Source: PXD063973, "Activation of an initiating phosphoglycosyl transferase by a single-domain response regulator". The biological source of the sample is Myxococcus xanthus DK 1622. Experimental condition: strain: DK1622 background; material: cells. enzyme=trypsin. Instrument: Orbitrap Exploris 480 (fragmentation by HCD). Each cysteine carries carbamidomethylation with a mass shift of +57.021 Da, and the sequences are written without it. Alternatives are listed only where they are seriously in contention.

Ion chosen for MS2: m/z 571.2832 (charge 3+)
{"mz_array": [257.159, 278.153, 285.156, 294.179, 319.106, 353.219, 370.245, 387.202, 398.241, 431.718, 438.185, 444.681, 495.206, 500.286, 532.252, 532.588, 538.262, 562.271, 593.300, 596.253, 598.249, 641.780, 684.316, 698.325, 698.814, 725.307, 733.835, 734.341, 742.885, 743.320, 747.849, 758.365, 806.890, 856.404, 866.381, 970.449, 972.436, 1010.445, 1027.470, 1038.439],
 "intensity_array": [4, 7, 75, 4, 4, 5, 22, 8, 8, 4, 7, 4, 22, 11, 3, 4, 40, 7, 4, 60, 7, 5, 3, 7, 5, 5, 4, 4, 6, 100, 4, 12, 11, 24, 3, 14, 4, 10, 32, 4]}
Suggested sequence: VPAQMPPEAPPELVAK + a calcium ion in place of two protons (+37.947 Da) (site open)
Certainty: tentative, 40%
Neutral mass: 1710.828 Da
Annotation: 593.300 (y11++); 758.365 (y14++); 806.890 (y15++); 538.262 (y15+++); 1038.439 (b10-H2O)